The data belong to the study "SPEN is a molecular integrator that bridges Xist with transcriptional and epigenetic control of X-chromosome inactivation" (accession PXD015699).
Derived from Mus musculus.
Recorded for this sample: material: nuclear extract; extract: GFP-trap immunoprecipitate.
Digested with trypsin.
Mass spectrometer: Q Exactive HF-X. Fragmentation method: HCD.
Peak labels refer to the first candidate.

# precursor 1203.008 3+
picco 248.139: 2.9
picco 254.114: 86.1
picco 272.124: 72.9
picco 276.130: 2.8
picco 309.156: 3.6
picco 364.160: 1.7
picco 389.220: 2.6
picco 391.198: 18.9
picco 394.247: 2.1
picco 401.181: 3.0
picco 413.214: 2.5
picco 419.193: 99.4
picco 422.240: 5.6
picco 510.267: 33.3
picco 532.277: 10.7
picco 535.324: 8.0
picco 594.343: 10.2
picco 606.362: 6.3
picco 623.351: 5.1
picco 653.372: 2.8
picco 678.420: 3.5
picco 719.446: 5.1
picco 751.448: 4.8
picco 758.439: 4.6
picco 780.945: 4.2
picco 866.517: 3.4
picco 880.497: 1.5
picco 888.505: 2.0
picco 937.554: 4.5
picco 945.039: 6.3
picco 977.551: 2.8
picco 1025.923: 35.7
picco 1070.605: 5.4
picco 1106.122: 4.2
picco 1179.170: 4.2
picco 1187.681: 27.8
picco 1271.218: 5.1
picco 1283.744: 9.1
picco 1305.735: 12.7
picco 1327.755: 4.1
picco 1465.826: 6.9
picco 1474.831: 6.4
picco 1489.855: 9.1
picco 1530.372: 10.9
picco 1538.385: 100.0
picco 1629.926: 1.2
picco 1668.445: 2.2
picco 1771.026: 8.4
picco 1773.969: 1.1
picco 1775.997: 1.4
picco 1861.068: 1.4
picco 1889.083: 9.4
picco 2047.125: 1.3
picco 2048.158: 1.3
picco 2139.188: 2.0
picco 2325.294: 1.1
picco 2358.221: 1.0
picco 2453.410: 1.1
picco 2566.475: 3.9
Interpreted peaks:
| m/z | ion |
|---|---|
| 413.214 | y(3) +HEK |
| 510.267 | y(4) +P |
| 623.351 | y(5) +L |
| 751.448 | y(6) +K |
| 880.497 | y(7) +E |
| 1187.681 | y(10) +PPL |
| 594.343 | y(10)^2 |
| 780.945 | y(13)^2 +PYL |
| 1771.026 | y(15) +PI |
| 2139.188 | y(18) +PRD |
| 1271.218 | y(22)^2 |
| 1327.755 | y(23)^2 +L |
| 1489.855 | y(26)^2 +PNL |
| 1538.385 | y(27)^2 +P |
| 1668.445 | y(29)^2 +FL |
| 272.124 | b(2) +[+42.0106]-TQ |
| 419.193 | b(3) +F |
| 532.277 | b(4) +L |
| 2047.125 | b(18) |
| 1283.744 | y(11)-17 |
| 254.114 | b(2)-18 |
| 401.181 | b(3)-18 |
| 391.198 | a(3) |
| 309.156 | internal PPN |
| 364.160 | internal PHE |
| 389.220 | internal QFL |
| 422.240 | internal LPPN |
| 535.324 | internal PPNLL |
| 606.362 | internal PPNLLA |
| 678.420 | internal PPLEKL |
Matches: {"[+42.0106]-TQFLPPNLLALFAPRDPIPYLPPLEKLPHEK": "near certain"}
Modifications: acetylation on the N-terminus; Molecular formula: C174H268N40O43; Theoretical neutral mass: 3606.0014 Da; Share of listed intensity explained: 79%; Bond coverage: 15 of 30; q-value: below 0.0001; Organism: Mus musculus; Observed mass: 3606.002 Da; Residues the ladder does not order: T1-Q2, P6-L8, A10-A13, P14-D16, P17-I18, P19-L21, P22-L24, H29-K31